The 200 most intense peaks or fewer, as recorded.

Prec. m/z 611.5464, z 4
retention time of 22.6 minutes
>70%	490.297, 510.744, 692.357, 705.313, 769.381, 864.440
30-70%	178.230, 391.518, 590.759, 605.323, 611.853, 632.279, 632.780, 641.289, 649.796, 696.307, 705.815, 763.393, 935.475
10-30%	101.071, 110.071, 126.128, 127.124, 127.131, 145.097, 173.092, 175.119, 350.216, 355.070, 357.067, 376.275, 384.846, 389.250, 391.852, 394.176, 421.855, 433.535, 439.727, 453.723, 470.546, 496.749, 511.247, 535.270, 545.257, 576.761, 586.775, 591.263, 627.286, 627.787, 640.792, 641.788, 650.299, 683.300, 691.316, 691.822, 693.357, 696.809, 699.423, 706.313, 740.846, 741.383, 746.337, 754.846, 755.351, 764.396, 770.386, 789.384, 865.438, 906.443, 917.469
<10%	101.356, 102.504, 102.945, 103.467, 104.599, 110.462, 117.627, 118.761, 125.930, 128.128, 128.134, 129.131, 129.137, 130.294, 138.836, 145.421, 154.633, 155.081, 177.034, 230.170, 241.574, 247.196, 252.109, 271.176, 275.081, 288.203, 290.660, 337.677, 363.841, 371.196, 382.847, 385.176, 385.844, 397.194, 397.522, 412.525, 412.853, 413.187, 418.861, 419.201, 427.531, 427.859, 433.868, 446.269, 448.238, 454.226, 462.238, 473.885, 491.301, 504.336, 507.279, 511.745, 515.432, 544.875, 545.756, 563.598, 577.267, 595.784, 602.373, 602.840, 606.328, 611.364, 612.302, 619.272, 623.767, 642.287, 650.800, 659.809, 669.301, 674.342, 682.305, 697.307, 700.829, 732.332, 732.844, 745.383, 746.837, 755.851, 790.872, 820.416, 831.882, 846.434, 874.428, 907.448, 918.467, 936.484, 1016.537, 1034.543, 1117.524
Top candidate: (+229.16)-W(+31.99)SPHHNC(+57.02)TQVATASDTTLR 90%
Theoretical neutral mass: 2442.1549 Da | Share of listed intensity explained: 67% | Protein: EARP and GARP complex-interacting protein 1 (Eipr1, Q5PPK9) | Location: 192-210
Peak assignments: immonium Q at 101.071 | immonium H at 110.071 | reporter at 126.128 | reporter at 127.124 | reporter at 127.131 | reporter at 128.128 | reporter at 128.134 | reporter at 129.131 | reporter at 129.137 | int. AT-CO at 145.097 | int. AT-H2O at 155.081 | int. AT at 173.092 | y1 at 175.119 | intact tag at 230.170 | int. HN at 252.109 | y2-NH3 at 271.176 | int. NC(+57.02) at 275.081 | y2 at 288.203 | y6-H2O++ at 337.677 | y3 at 389.250 | b7+++ at 394.176 | b8+++ at 427.859 | b1 at 448.238 | b5++ at 453.723 | b5++ 13C at 454.226 | b9+++ at 470.546 | y4 at 490.297 | y4 13C at 491.301 | a2 at 507.279 | b6++ at 510.744 | b6++ 13C at 511.247 | b6++ 13C2 at 511.745 | b2 at 535.270 | b7++ at 590.759 | b7++ 13C at 591.263 | y5 at 605.323 | y5 13C at 606.328 | b8-H2O++ at 632.279 | b8-H2O++ 13C at 632.780 | b8++ at 641.289 | b8++ 13C at 641.788 | b8++ 13C2 at 642.287 | y6-H2O at 674.342 | y6 at 692.357 | y6 13C at 693.357 | b9-H2O++ at 696.307 | b9-H2O++ 13C at 696.809 | b9-H2O++ 13C2 at 697.307 | b9++ at 705.313 | b9++ 13C at 705.815 | b9++ 13C2 at 706.313 | a4 at 741.383 | y7-H2O at 745.383 | b10-NH3++ at 746.337 | b10-NH3++ 13C at 746.837 | b10++ at 754.846 | b10++ 13C at 755.351 | b10++ 13C2 at 755.851 | y7 at 763.393 | y7 13C at 764.396 | b4 at 769.381 | b4 13C at 770.386 | b12-H2O++ at 831.882 | y8-H2O at 846.434 | y8 at 864.440 | y8 13C at 865.438 | b5 at 906.443 | b5 13C at 907.448 | y9-H2O at 917.469 | y9-H2O 13C at 918.467 | y9 at 935.475 | y9 13C at 936.484 | y10-H2O at 1016.537 | y10 at 1034.543

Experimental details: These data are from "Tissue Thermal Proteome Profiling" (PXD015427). The sample was prepared from Rattus norvegicus. enzyme=trypsin. The peptide ions were fragmented by HCD; the mass spectrometer was Q Exactive.